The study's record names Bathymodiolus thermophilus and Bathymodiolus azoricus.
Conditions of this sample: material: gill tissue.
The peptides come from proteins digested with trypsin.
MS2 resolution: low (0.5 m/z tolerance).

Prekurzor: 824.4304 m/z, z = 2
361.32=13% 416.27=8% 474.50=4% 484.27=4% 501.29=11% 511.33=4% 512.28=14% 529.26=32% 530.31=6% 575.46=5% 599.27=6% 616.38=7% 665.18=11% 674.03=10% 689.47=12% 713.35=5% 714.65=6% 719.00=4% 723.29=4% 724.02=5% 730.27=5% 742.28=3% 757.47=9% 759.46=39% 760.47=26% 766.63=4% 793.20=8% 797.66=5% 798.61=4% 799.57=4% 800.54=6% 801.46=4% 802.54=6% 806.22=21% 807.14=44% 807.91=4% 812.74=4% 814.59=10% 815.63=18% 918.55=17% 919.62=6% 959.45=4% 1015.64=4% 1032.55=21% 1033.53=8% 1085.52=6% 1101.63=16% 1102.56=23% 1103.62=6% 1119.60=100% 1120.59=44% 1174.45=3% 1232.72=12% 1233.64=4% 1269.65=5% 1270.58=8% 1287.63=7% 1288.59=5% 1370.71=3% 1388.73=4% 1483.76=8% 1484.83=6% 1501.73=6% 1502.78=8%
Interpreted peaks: {"y3 +TIK": 361.32, "y5 +TL": 575.46, "y6 +N": 689.47, "y8 +TQ": 918.55, "y9 +N": 1032.55, "y10 +S": 1119.60, "y11 +I": 1232.72, "y12++ +N": 674.03, "b4": 416.27, "b5 +I": 529.26, "b6 +S": 616.38, "b7 +N": 730.27, "b9 +TQ": 959.45, "b11 +NT": 1174.45, "b12 +L": 1287.63, "b13 +T": 1388.73, "b14 +I": 1501.73, "y7-H2O": 799.57, "y7-NH3": 800.54, "y9-NH3": 1015.64, "y10-H2O": 1101.63, "y10-NH3": 1102.56, "b5-H2O": 511.33, "b5-NH3": 512.28, "b6-NH3": 599.27, "b7-NH3": 713.35, "b12-H2O": 1269.65, "b12-NH3": 1270.58, "b13-H2O": 1370.71, "b14-H2O": 1483.76, "a5": 501.29, "p-H2O++": 815.63, "b5 isotope": 530.31, "y7-NH3 isotope": 801.46, "y8 isotope": 919.62, "y9 isotope": 1033.53, "y10-NH3 isotope": 1103.62, "y10 isotope": 1120.59, "y11 isotope": 1233.64, "b12 isotope": 1288.59}
Suggested sequence: SDVNISNTQNTLTIK (prob. 99%)
Cleavages seen: 11 of 14; Order not shown by the fragments: S1-V3, T8-Q9